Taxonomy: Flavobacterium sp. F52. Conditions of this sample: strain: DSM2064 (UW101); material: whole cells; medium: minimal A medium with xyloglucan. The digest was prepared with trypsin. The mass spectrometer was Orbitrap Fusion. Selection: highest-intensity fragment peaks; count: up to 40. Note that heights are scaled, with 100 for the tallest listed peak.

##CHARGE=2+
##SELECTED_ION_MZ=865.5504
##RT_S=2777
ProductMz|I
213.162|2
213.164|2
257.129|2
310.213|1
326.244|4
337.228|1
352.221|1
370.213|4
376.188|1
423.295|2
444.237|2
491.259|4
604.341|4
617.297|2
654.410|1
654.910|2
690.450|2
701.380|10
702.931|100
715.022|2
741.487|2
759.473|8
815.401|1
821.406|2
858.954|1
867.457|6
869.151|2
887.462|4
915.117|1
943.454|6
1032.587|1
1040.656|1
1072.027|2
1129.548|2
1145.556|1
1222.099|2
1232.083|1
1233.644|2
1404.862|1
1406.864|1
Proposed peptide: VIIPPGIWLTGPIILK
ID confidence: 0.90
Elemental formula: C87H144N18O18 | Calculated mass: 1729.0906 Da | Error: -2.5 ppm | Matched intensity: 64% | Bond coverage: 5 of 15 | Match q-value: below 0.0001 | Measured neutral mass: 1729.086 Da | Order not fixed by the main ion series: V1-I2, P5-I7, W8-L9, T10-K16
Annotation: 213.162 is b2, 326.244 is b3, 423.295 is b4, 654.410 is y12 2+, 654.910 is y12 2+ iso1, 690.450 is b7, 702.931 is y13 2+, 741.487 is y7, 759.473 is y14 2+, 1040.656 is y9, 1404.862 is y13